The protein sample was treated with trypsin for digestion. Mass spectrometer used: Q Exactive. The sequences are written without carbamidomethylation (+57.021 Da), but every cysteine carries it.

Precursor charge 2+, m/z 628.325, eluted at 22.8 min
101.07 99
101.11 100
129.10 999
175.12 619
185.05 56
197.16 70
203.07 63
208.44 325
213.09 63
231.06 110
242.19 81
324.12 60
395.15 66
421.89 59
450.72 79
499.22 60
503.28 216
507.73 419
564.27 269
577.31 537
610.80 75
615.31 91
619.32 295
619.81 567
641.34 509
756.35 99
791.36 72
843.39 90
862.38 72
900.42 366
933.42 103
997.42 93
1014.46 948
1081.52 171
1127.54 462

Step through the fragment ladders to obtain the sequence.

The precursor ion at m/z 628.325 carries charge 2+, so its neutral mass is 1254.635 Da.

y series, reading in from the C-terminus, initial value water plus a proton (19.018):
y1 175.12: +156.10 = R
y 641.34: +466.22 = an unread stretch
y 756.35: +115.01 = D
y 843.39: +87.04 = S
y 900.42: +57.03 = G
y 1014.46: +114.04 = N
y 1127.54: +113.08 = L/I
Remaining mass between the last y ion and MH+: 128.10 = K

Here is the b series, read from the N-terminus and starting from a proton (1.007):
b2 242.19: +241.18 = a gap that could be K + L/I
b 615.31: +373.12 = an unread stretch
b 1081.52: +466.21 = an unread stretch
Remaining mass between the last b ion and MH+ - H2O: 156.11 = R

These steps get as far as KLNGSD<gap 466.21>R, leaving the gaps open. L stands for leucine or isoleucine, which have the same mass.

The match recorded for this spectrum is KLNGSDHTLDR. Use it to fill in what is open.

HTLD accounts for the 466.21 gap (calc. 466.218).
The whole peptide comes to 1254.632 Da, against 1254.635 measured.

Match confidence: very high
Fragment matches: a1 = 101.11, y1 = 175.12, int(SD-H2O) = 185.05, int(SD) = 203.07, b2 = 242.19, y8^2 = 450.72, y9-NH3^2 = 499.22, y9^2 = 507.73, y10^2 = 564.27, b6 = 615.31, parent-H2O^2 = 619.32, parent-NH3^2 = 619.81, y5 = 641.34, y6 = 756.35, y7 = 843.39, y8 = 900.42, y9-NH3 = 997.42, y9 = 1014.46, b10 = 1081.52, y10 = 1127.54